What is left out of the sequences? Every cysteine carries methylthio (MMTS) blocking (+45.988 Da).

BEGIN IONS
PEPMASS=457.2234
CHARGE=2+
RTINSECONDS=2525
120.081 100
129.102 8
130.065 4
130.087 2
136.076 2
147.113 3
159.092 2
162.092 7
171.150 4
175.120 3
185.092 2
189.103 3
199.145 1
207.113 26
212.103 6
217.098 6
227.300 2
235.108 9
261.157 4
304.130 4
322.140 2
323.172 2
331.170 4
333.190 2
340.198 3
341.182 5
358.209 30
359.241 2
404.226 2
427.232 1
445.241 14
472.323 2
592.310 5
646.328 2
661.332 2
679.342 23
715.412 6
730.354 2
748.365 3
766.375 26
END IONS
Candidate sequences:
1) FSSFSPNK | 99%
Modified residues: none; Chemical formula: C42H60N10O13; Share of listed intensity explained: 86%; Bond coverage: 7 of 7; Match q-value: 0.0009; Measured neutral mass: 912.432 Da; Residues whose order the peaks leave open: none
Assigned peaks: {"120.08": "imm F", "129.10": "y1-H2O+", "130.09": "y1-NH3+", "147.11": "y1+", "185.09": "int SP", "207.11": "a2+", "212.10": "int PN", "217.10": "b2-H2O+", "235.11": "b2+", "261.16": "y2+", "304.13": "b3-H2O+", "322.14": "b3+", "331.17": "y6-H2O++", "340.20": "y3-H2O+", "341.18": "y3-NH3+", "358.21": "y3+", "427.23": "y4-H2O+", "445.24": "y4+", "592.31": "y5+", "661.33": "y6-H2O+", "679.34": "y6+", "748.37": "y7-H2O+", "766.38": "y7+"}

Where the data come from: Sample source (organism): Arabidopsis thaliana. The sample was digested using trypsin. Fragmentation was carried out by HCD, with Orbitrap Exploris 480 as the instrument.